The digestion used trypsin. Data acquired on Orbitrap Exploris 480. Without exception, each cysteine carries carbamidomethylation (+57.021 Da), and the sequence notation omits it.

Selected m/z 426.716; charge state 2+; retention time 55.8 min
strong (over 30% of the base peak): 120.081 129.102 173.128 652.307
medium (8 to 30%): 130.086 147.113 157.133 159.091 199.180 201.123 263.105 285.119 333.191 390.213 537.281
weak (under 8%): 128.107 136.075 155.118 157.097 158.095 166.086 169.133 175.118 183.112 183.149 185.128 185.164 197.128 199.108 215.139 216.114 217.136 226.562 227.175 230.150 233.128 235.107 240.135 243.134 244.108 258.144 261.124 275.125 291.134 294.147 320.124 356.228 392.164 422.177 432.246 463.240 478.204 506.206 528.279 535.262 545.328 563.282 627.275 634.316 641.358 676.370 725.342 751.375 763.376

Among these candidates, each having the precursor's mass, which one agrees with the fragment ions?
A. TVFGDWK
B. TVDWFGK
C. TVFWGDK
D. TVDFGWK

TVDFGWK, listed as D. Number of matched b and y ions: 5 for A, 5 for B, 4 for C and 7 for D.

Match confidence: firm
Explained peaks:
  120.08 Imm-F
  129.10 y1-18
  130.09 y1-17
  147.11 y1
  159.09 Imm-W
  173.13 a2
  183.11 b2-18
  201.12 b2
  216.11 int(GW-28)
  244.11 int(GW)
  320.12 int(DFG)
  333.19 y2
  390.21 y3
  537.28 y4
  652.31 y5
  751.38 y6